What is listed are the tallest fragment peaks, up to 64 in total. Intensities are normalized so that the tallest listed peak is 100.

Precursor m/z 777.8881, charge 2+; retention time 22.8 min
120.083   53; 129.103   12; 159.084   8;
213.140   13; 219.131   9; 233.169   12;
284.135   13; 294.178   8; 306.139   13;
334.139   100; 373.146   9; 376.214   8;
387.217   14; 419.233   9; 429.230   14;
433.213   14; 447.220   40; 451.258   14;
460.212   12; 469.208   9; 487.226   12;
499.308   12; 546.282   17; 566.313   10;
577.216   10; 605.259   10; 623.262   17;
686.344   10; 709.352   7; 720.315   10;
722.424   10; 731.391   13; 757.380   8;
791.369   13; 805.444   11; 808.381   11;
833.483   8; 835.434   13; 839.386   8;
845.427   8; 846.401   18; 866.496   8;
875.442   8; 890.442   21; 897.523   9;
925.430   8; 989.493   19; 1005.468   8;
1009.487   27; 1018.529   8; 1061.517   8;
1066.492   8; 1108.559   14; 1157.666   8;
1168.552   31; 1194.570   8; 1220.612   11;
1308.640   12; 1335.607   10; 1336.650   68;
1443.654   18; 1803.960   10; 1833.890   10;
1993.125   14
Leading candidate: DAFIVYDTKDPAVT [secure, 99%]
Formula: C71H107N15O24; Calculated monoisotopic mass: 1553.7613 Da; Precursor error: +0.2 ppm; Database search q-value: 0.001; Residues whose order the peaks leave open: D1-F3, K9-D10, P11-A12, V13-T14
Interpreted peaks: 334.139 [b3], 1336.650 [b12], 120.083 [immonium F], 447.220 [b4], 1168.552 [b10], 1009.487 [y9], 546.282 [b5], 387.217 [y4], 1108.559 [y10], 731.391 [y7], 306.139 [a3], 1308.640 [a12], 219.131 [y2], 925.430 [b8], 709.352 [b6]

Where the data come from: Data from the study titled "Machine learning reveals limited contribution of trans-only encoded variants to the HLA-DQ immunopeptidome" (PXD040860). The sample was taken from Homo sapiens. No protease was used to prepare these peptides. Measurements were performed with TripleTOF 5600 as the instrument.